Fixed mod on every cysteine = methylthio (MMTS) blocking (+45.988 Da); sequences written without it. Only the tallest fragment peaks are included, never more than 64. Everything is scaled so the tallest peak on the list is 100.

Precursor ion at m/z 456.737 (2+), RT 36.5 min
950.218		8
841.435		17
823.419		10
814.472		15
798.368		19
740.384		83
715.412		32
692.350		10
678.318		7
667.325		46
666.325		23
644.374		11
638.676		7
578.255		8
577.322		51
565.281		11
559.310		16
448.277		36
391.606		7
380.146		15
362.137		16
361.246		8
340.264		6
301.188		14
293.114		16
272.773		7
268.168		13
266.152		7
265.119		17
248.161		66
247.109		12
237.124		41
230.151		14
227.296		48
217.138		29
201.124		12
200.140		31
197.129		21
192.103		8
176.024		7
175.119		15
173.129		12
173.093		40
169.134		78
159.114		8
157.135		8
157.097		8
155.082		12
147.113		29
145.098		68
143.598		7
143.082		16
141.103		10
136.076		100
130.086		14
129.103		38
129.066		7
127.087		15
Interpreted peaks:
  129.10 y1-H2O
  130.09 y1-NH3
  136.08 Y immonium
  145.10 a2
  147.11 y1
  155.08 b2-H2O
  173.09 b2
  173.13 internal SI-CO
  201.12 internal SI
  230.15 y2-H2O
  237.12 internal TY-CO
  247.11 internal TY-H2O
  248.16 y2
  265.12 internal TY
  293.11 internal YE
  361.25 y3
  362.14 internal YES-H2O
  380.15 internal YES
  448.28 y4
  559.31 y5-H2O
  577.32 y5
  740.38 y6
  823.42 y7-H2O
  841.44 y7
Putative IDs:
1. ATYESITK	0.99
Chemical formula: C40H65N9O15
Monoisotopic mass: 911.4600 Da
Explained intensity: 57%
Order not fixed by the main ion series: none

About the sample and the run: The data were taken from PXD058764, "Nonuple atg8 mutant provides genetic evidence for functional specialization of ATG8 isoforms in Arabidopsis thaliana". The sample material stems from Arabidopsis thaliana. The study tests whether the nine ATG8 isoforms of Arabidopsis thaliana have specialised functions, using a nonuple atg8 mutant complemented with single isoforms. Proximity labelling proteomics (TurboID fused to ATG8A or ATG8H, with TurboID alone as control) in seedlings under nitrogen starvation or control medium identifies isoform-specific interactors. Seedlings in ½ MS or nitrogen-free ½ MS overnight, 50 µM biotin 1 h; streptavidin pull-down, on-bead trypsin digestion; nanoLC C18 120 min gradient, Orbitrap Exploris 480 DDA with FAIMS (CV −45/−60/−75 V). Sample conditions: strain: Col-0; material: seedlings, 7-day-old; extract: streptavidin pull-down of biotinylated proteins, on-bead trypsin digest. Proteins were cut into peptides with trypsin. Note that the data were acquired on Orbitrap Exploris 480 with HCD fragmentation.